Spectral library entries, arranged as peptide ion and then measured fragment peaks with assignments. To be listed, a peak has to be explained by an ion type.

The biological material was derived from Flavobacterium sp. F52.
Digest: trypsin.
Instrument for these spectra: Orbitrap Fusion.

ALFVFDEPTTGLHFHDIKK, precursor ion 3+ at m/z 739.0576
275.210/2 <y2>
332.197/36 <b3>
388.294/5 <y3>
394.215/2 <int(FVF)>
403.273/6 <a4>
431.265/20 <b4>
640.380/4 <y5>
688.372/3 <y12-H2O^2>
697.380/36 <y12^2>
733.383/3 <prec-NH3^3>
752.896/10 <y13-H2O^2>
761.905/22 <y13^2>
787.449/3 <y6>
819.417/38 <y14^2>
883.943/5 <y15-H2O^2>
884.445/7 <y15-NH3^2>
892.950/100 <y15^2>
942.484/45 <y16^2>
942.984/60 <y16^2 13C>
1007.012/2 <y17-H2O^2>
1016.016/42 <y17^2>
Probability correct: 0.99